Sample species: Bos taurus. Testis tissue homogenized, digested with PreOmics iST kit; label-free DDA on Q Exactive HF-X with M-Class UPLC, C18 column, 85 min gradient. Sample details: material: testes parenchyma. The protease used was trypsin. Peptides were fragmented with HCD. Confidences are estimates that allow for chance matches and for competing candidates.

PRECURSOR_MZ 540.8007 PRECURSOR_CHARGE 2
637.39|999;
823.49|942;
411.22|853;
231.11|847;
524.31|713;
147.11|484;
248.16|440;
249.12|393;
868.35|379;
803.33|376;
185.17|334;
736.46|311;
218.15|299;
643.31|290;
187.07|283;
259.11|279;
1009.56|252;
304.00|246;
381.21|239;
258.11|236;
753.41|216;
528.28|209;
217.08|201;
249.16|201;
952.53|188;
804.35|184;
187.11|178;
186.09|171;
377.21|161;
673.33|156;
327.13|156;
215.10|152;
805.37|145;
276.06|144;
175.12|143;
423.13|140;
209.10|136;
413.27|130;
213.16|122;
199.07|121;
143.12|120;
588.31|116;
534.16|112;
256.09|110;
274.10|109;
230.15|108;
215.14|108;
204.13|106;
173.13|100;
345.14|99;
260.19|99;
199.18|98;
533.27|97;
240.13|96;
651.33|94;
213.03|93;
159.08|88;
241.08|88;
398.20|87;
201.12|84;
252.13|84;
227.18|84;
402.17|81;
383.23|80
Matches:
* AGESVLLYTK	confident
PTMs: none | Elemental formula: C49H81N11O16 | Calculated monoisotopic mass: 1079.5863 Da | Intensity explained: 41% | Cleavages seen: 9 of 9 | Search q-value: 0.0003
Assignments:
637.39|999 (y5);
823.49|942 (y7);
411.22|853 (y3);
231.11|847 (unknown);
524.31|713 (y4);
147.11|484 (y1);
248.16|440 (y2);
249.12|393 (unknown);
868.35|379 (unknown);
803.33|376 (unknown);
185.17|334 (unknown);
736.46|311 (y6);
218.15|299 (unknown);
643.31|290 (unknown);
187.07|283 (unknown);
259.11|279 (unknown);
1009.56|252 (y9);
304.00|246 (unknown);
381.21|239 (unknown);
258.11|236 (b3);
753.41|216 (unknown);
528.28|209 (unknown);
217.08|201 (unknown);
249.16|201 (unknown);
952.53|188 (y8);
804.35|184 (unknown);
187.11|178 (unknown);
186.09|171 (unknown);
377.21|161 (unknown);
673.33|156 (unknown);
327.13|156 (b4-18);
215.10|152 (unknown);
805.37|145 (unknown);
276.06|144 (unknown);
175.12|143 (unknown);
423.13|140 (unknown);
209.10|136 (unknown);
413.27|130 (int(SVLL));
213.16|122 (unknown);
199.07|121 (unknown);
143.12|120 (unknown);
588.31|116 (unknown);
534.16|112 (unknown);
256.09|110 (int(GES-18));
274.10|109 (int(GES));
230.15|108 (y2-18);
215.14|108 (unknown);
204.13|106 (unknown);
173.13|100 (unknown);
345.14|99 (b4);
260.19|99 (unknown);
199.18|98 (unknown);
533.27|97 (unknown);
240.13|96 (unknown);
651.33|94 (unknown);
213.03|93 (unknown);
159.08|88 (unknown);
241.08|88 (unknown);
398.20|87 (unknown);
201.12|84 (unknown);
252.13|84 (unknown);
227.18|84 (unknown);
402.17|81 (unknown);
383.23|80 (unknown)